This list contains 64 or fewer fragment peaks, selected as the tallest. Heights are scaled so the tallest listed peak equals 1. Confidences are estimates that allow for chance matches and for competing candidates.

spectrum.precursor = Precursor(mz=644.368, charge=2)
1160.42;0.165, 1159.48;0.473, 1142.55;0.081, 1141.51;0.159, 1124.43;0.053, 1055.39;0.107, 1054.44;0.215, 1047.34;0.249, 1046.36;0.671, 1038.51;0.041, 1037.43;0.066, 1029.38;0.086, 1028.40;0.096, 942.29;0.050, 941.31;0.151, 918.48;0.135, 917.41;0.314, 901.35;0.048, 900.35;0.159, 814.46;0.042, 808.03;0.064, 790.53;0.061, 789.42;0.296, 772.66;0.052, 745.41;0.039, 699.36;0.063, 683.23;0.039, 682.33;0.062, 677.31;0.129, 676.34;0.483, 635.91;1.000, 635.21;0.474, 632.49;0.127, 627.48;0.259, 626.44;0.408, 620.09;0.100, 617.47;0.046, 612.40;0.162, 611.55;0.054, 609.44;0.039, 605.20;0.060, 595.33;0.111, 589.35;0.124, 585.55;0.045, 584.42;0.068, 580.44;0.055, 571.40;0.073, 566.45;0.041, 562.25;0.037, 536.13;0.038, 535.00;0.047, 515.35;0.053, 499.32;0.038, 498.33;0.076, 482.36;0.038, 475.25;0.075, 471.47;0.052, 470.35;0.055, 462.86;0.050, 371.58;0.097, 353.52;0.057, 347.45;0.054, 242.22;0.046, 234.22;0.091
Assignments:
- 234.22: y2
- 242.22: b2
- 475.25: y4
- 482.36: b4-NH3
- 580.44: y10²⁺
- 589.35: y5
- 595.33: b5-NH3
- 612.40: b5
- 635.21: p-H2O²⁺
- 676.34: y6
- 677.31: y6+i
- 682.33: b6-NH3
- 699.36: b6
- 789.42: y7
- 790.53: y7+i
- 900.35: y8-NH3
- 901.35: y8-NH3+i
- 917.41: y8
- 918.48: y8+i
- 941.31: b8
- 942.29: b8+i
- 1028.40: y9-H2O
- 1037.43: b9-NH3
- 1038.51: b9-NH3+i
- 1046.36: y9
- 1047.34: y9+i
- 1054.44: b9
- 1055.39: b9+i
- 1124.43: b10-NH3
- 1141.51: b10
- 1142.55: b10+i
- 1159.48: y10
- 1160.42: y10+i
Ranked matches:
- KIEQLSNQLSK, 99%
Mods: none; Elemental formula: C55H98N16O19; Taxon: Bemisia tabaci; Measured neutral mass: 1286.721 Da

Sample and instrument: Biological source: Bemisia tabaci. Recorded for this sample: material: whole adult insects; medium: cotton seedlings. Protease used: trypsin. The peptides were measured on LTQ Orbitrap Velos. The fragment scans are low resolution (about ±0.5 m/z).